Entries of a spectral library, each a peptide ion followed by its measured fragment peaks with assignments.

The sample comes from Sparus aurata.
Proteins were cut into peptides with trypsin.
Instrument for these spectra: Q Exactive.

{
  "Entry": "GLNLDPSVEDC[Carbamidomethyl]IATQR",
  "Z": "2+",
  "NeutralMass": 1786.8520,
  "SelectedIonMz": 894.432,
  "x": [131.821, 134.156, 136.199, 142.669, 143.118, 144.321, 171.113, 175.446, 179.093, 211.107, 228.134, 229.118, 244.576, 282.595, 282.871, 285.155, 287.444, 298.175, 340.977, 343.161, 367.108, 387.602, 428.945, 441.988, 445.233, 475.263, 513.263, 638.303, 702.693, 748.379, 754.891, 785.766, 863.401, 992.444, 1002.505, 1053.963, 1257.582, 1275.596, 1359.658, 1390.625, 1740.365],
  "intensity": [56, 63, 59, 58, 111, 79, 215, 65, 72, 111, 218, 63, 64, 66, 83, 333, 66, 68, 63, 163, 73, 61, 70, 75, 64, 119, 74, 140, 62, 135, 62, 83, 90, 136, 160, 90, 85, 999, 92, 188, 86],
  "assignment": ["", "", "", "", "a2", "", "b2", "", "", "", "int. LN", "int. LD", "", "", "", "b3", "", "", "", "int. NLD", "", "", "", "", "", "y4", "b5", "y11^2", "", "y6", "", "", "y7", "y8", "", "", "y11-H2O", "y11", "", "y12", ""]
}
Confidence: firm, 99%